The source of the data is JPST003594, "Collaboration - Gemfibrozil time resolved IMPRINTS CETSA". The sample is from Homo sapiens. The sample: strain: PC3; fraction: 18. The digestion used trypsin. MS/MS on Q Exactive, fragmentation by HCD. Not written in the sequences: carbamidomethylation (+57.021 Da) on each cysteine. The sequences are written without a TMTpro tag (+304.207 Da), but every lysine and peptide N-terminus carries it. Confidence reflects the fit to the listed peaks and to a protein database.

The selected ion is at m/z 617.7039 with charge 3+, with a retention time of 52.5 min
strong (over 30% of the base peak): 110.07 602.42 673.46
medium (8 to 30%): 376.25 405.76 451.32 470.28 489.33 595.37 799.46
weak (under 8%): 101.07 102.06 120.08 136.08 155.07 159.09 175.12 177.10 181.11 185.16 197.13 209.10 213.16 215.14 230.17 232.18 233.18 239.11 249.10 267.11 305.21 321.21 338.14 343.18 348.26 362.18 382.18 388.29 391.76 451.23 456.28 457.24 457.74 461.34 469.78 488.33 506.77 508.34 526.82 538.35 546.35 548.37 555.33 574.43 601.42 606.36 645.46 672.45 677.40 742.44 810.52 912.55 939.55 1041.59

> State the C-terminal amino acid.
Lysine (K)

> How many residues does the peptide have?
It has 12 residues.

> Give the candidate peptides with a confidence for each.
ALLAHEIGFGSK (confidence 0.99)

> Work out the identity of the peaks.
  451.32 y1 +K
  538.35 y2 +S
  595.37 y3 +G
  742.44 y4 +F
  799.46 y5 +G
  912.55 y6 +I
  1041.59 y7 +E
  376.25 b1 +A
  489.33 b2 +L
  602.42 b3 +L
  673.46 b4 +A
  810.52 b5 +H
  405.76 b5^2
  939.55 b6 +E
  470.28 b6^2
  526.82 b7^2 +I
  555.33 b8^2 +G
  348.26 a1
  461.34 a2
  574.43 a3
  645.46 a4
  181.11 int. AH-CO
  209.10 int. AH
  239.11 int. HE-CO
  249.10 int. HE-H2O
  267.11 int. HE
  338.14 int. AHE
  451.23 int. LAHE
  102.06 immonium E
  110.07 immonium H
  120.08 immonium F
  305.21 cleaved tag

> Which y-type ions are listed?
y1, y2, y3, y4, y5, y6 and y7.